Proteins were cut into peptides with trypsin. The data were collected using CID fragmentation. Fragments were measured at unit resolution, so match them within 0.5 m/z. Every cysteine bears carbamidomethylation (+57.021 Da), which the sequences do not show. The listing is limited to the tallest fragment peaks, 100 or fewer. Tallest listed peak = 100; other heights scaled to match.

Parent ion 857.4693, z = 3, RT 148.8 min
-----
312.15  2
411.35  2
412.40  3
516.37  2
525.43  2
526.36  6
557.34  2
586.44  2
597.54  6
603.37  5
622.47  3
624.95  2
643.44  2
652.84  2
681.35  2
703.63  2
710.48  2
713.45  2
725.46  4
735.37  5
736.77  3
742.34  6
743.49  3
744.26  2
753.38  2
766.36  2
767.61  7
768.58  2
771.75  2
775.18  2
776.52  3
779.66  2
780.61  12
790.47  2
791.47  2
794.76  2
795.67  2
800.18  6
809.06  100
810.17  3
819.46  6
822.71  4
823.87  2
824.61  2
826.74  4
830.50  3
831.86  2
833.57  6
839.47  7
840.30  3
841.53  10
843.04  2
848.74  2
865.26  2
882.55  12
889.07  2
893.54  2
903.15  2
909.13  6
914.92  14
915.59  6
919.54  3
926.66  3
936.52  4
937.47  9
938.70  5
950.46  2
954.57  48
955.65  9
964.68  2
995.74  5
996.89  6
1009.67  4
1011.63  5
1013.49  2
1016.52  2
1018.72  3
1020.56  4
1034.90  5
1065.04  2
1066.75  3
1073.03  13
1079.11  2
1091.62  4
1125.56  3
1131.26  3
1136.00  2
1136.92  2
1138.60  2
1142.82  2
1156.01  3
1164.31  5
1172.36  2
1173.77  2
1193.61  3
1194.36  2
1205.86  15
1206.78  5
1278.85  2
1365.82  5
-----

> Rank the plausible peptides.
#1 QNVDWVVIGPEQPLIDGLADILR[Label:13C(6)15N(4)]: 0.99

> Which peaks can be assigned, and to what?
y4 = 526.36; y5 = 597.54; b5 = 643.44; y6 = 710.48; b6-NH3 = 725.46; y7 = 767.61; y7 isotope = 768.58; y14^2 = 780.61; y15^2 = 809.06; b7 = 841.53; y8 = 882.55; y17^2 = 914.92; b8-NH3 = 937.47; b8 = 954.57; b8 isotope = 955.65; y18^2 = 964.68; y9 = 995.74; b9 = 1011.63; y11 = 1205.86; y11 isotope = 1206.78; b12 = 1365.82

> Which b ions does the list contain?
b5, b7, b8, b9 and b12.

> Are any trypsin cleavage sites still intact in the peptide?
Zero.

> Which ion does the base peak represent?
The peak at m/z 809.06 is y15^2: the last 15 residues (GPEQPLIDGLADILR), charge 2+.

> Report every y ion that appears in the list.
y4, y5, y6, y7, y8, y9, y11, y14, y15, y17 and y18.